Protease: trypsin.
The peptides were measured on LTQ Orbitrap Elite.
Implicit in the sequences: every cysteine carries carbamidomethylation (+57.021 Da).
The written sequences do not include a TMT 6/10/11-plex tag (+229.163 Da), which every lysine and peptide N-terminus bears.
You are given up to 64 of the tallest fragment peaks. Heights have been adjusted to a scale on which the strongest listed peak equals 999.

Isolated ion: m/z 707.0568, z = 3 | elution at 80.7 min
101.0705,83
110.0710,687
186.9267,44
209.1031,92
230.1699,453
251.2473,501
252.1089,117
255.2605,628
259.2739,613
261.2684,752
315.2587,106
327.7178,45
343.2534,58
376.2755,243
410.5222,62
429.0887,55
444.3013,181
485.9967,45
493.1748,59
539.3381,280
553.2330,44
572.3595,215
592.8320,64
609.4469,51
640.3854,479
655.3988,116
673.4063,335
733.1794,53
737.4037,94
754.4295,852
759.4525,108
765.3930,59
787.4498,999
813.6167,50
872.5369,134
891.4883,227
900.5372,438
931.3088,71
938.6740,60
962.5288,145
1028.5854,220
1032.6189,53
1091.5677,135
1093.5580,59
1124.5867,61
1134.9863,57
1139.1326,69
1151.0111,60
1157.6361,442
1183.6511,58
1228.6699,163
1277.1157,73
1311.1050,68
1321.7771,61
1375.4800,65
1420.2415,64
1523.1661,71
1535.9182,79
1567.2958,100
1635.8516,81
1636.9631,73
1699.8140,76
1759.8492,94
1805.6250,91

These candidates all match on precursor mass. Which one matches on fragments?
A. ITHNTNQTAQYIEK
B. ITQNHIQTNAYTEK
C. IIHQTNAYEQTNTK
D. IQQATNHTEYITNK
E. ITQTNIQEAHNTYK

E: ITQTNIQEAHNTYK.

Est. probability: 0.99
Explained peaks:
- 376.28: y1+
- 539.34: y2+
- 640.39: y3+
- 754.43: y4+
- 891.49: y5+
- 962.53: y6+
- 1091.57: y7+
- 343.25: b1+
- 444.30: b2+
- 572.36: b3+
- 673.41: b4+
- 787.45: b5+
- 900.54: b6+
- 1028.59: b7+
- 1157.64: b8+
- 1228.67: b9+
- 737.40: y4-NH3+
- 765.39: y11-H2O++
- 655.40: b4-H2O+
- 315.26: a1+
- 759.45: a5+
- 872.54: a6+
- 209.10: int. AH
- 252.11: int. HN
- 101.07: imm. Q
- 110.07: imm. H
- 230.17: cleaved tag